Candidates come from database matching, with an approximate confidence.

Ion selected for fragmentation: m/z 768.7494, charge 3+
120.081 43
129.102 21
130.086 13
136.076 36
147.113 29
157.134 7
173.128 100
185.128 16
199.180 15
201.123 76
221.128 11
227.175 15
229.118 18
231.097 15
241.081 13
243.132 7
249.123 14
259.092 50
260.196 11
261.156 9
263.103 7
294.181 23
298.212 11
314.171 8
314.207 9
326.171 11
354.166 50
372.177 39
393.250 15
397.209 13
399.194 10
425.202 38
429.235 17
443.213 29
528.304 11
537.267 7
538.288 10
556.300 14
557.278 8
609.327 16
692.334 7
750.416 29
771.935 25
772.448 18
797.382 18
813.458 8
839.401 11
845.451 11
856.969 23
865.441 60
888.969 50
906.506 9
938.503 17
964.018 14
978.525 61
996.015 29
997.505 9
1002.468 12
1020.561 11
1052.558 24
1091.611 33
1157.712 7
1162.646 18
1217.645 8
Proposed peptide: SILDVSM[Oxidation]GAQEPSRPLFSLIK
Reliability: 90%
Chemical formula: C102H170N26O32S | Precursor mass error: +3.0 ppm | Share of listed intensity explained: 40% | Cleavages seen: 9 of 20 | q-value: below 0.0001 | Source protein: Tumor necrosis factor alpha-induced protein 2 (TNFAIP2, Q03169) | Residues: 632-652 | Observed mass: 2303.226 Da | Residues whose order the peaks leave open: S1-I2, G8-E11, P12-L19
Explained peaks: 147.113 [y1] | 260.196 [y2] | 1157.712 [y10] | 771.935 [y14++] | 845.451 [y15++] | 888.969 [y16++] | 938.503 [y17++] | 996.015 [y18++] | 1052.558 [y19++] | 201.123 [b2] | 314.207 [b3] | 429.235 [b4] | 528.304 [b5] | 129.102 [y1-H2O] | 130.086 [y1-NH3] | 813.458 [y15-CH4SO++] | 856.969 [y16-CH4SO++] | 906.506 [y17-CH4SO++] | 964.018 [y18-CH4SO++] | 1020.561 [y19-CH4SO++] | 173.128 [a2] | 120.081 [imm(F)]

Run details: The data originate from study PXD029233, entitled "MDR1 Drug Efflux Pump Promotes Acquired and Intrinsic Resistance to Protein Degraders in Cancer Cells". The sample derives from Homo sapiens. Sample conditions: strain: SUM159; material: cancer cells; resistance: MZ1-resistant; extract: total proteome. Proteolytic enzyme: trypsin. For these spectra the fragmentation method was HCD.